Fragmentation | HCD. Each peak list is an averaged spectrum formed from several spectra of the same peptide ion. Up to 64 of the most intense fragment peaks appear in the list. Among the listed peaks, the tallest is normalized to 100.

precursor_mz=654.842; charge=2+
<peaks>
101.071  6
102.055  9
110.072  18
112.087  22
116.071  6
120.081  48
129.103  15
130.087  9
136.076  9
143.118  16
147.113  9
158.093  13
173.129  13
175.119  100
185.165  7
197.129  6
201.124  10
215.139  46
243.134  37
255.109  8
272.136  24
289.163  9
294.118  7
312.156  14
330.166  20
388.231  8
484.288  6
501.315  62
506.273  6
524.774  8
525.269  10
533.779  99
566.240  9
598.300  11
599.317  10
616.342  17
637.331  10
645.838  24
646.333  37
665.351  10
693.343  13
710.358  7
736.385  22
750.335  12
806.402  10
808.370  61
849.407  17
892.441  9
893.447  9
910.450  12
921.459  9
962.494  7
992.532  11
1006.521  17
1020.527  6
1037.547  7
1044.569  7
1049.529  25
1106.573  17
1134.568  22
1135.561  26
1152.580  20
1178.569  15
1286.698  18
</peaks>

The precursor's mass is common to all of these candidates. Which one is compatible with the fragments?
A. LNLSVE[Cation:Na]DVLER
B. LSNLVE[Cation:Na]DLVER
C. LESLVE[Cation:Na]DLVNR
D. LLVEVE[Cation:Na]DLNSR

LESLVE[Cation:Na]DLVNR, labeled C. The number of matched b and y ions is 4 for A, 4 for B, 14 for C and 3 for D.

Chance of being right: 99%
Identified fragments: 102.055: imm(E), 112.087: imm(R-NH3), 158.093: y1-NH3, 173.129: internal SL-CO, 175.119: y1, 201.124: internal SL, 215.139: a2, 243.134: b2, 272.136: y2-NH3, 289.163: y2, 312.156: b3-H2O, 330.166: b3, 388.231: y3, 484.288: y4-NH3, 501.315: y4, 524.774: y9-H2O^2+, 525.269: y9-NH3^2+, 533.779: y9^2+, 598.300: y10^2+, 599.317: y5-NH3, 616.342: y5, 645.838: p-H2O^2+, 646.333: p-NH3^2+, 665.351: a6, 693.343: b6, 750.335: y6-NH3, 808.370: b7, 849.407: y7-NH3, 921.459: b8, 962.494: y8-NH3, 992.532: a9, 1020.527: b9, 1049.529: y9-NH3, 1106.573: a10, 1134.568: b10, 1135.561: b10 M+1, 1178.569: y10-NH3